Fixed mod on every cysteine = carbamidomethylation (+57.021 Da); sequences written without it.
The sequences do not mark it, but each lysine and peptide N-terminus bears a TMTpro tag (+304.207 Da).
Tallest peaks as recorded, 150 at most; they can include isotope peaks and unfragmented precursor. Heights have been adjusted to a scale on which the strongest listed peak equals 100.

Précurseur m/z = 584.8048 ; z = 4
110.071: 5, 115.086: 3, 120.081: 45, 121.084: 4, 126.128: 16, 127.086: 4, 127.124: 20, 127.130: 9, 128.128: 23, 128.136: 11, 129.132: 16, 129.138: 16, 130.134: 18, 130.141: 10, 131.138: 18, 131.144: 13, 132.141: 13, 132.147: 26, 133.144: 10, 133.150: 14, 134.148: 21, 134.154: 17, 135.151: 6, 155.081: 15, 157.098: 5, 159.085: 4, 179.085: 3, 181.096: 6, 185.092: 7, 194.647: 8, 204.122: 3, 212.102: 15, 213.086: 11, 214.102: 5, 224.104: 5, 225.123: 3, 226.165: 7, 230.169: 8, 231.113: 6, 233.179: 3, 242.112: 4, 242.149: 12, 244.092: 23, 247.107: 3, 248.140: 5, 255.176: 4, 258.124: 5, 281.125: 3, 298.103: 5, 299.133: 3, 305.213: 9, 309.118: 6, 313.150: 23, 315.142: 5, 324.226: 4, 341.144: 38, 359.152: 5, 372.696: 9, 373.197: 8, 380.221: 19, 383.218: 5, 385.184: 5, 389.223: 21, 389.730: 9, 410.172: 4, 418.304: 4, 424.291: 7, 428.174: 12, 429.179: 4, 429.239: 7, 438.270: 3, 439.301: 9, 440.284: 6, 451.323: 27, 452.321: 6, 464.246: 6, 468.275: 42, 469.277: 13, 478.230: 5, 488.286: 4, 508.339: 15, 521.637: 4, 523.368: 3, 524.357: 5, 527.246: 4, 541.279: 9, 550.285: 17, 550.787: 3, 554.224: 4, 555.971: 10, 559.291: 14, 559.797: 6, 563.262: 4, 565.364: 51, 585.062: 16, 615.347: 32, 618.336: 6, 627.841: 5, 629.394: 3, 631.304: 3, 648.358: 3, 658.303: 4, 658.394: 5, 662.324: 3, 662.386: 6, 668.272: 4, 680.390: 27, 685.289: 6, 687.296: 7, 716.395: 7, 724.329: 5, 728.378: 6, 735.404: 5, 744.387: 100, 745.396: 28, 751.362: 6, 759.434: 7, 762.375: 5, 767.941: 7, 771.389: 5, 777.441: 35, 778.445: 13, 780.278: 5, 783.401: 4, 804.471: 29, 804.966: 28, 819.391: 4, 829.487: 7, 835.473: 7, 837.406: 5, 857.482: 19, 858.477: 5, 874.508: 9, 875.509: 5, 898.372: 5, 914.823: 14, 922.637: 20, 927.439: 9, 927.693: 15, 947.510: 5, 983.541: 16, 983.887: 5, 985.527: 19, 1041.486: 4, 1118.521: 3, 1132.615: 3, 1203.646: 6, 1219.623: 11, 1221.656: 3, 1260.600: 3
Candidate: YFEIQFSPGGEPDGGK
P(correct): 99%
PTMs: only the fixed ones | Calculated mass: 2335.1982 Da | Share of listed intensity explained: 63% | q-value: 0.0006 | Species: Homo sapiens | Measured neutral mass: 2335.190 Da | Order taken from the database: P8-E11
Fragment assignments:
120.081	imm(F)
121.084	imm(F) M+1
126.128	reporter ion
127.086	PG-CO internal
127.124	reporter ion
127.130	reporter ion
128.128	reporter ion
128.136	reporter ion
129.132	reporter ion
129.138	reporter ion
130.134	reporter ion
130.141	reporter ion
131.138	reporter ion
131.144	reporter ion
132.141	reporter ion
132.147	reporter ion
133.144	reporter ion
133.150	reporter ion
134.148	reporter ion
134.154	reporter ion
135.151	reporter ion
155.081	PG internal
157.098	SP-CO internal
185.092	SP internal
212.102	PGG internal
213.086	PD internal
224.104	SPG-H2O internal
226.165	y(1)^2
242.112	SPG internal
242.149	IQ internal
244.092	GGE internal
299.133	SPGG internal
305.213	cleaved tag
341.144	PGGE internal
380.221	y(5)-H2O^2
389.223	y(5)^2
440.284	a(1)
451.323	y(1)
468.275	b(1)
469.277	b(1) M+1
508.339	y(2)
550.285	y(9)-H2O^2
550.787	y(9)-H2O^2 M+1
559.291	y(9)^2
559.797	y(9)^2 M+1
565.364	y(3)
615.347	b(2)
662.386	y(4)-H2O
680.390	y(4)
716.395	a(3)
744.387	b(3)
745.396	b(3) M+1
759.434	y(5)-H2O
777.441	y(5)
778.445	y(5) M+1
857.482	b(4)
985.527	b(5)
1132.615	b(6)
1219.623	b(7)

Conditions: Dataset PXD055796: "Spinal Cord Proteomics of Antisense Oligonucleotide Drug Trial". The biological source of the sample is Homo sapiens. Sample conditions: run type: fraction series; material: spinal cord tissue; extract: high-pH reversed-phase peptide fraction; fraction: 87. Cleaved with trypsin. Fragmentation: HCD; instrument: Orbitrap Astral.